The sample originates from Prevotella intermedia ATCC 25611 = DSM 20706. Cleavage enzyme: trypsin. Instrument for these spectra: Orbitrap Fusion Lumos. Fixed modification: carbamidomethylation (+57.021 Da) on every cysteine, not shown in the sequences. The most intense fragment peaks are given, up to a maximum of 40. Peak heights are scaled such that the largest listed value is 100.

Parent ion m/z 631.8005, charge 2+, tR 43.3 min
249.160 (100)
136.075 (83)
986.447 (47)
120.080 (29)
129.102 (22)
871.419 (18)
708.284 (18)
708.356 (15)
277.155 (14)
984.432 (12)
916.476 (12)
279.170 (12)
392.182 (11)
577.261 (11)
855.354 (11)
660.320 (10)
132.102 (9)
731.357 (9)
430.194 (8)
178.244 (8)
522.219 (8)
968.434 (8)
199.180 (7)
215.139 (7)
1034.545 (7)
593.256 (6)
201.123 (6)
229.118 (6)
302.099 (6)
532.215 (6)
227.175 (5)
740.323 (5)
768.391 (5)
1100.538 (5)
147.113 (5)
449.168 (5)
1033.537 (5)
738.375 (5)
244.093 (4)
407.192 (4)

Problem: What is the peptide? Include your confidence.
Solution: YIDYKDGEFL (firm)

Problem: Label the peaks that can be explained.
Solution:
ion	m/z
y1+ +L	132.10
y2+ +F	279.17
y6+	708.36
y7+ +Y	871.42
y8+ +D	986.45
b2+ +YI	277.16
b3+ +D	392.18
b8+	984.43
y8-H2O+	968.43
a2+	249.16
int(ID-CO)	201.12
int(ID)	229.12
int(DGE)	302.10
int(DYK)	407.19
int(KDGE)	430.19
int(DGEF)	449.17
int(DYKD)	522.22
imm(F)	120.08
imm(Y)	136.08

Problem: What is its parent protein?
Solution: Small ribosomal subunit protein bS18 (rpsR, A0A0H5B4G3), residues 34 to 43.

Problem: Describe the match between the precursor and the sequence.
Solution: The error is -0.2 ppm, given a calculated m/z of 631.8006.

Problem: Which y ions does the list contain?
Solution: y1, y2, y6, y7 and y8.

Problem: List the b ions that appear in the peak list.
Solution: b2, b3 and b8.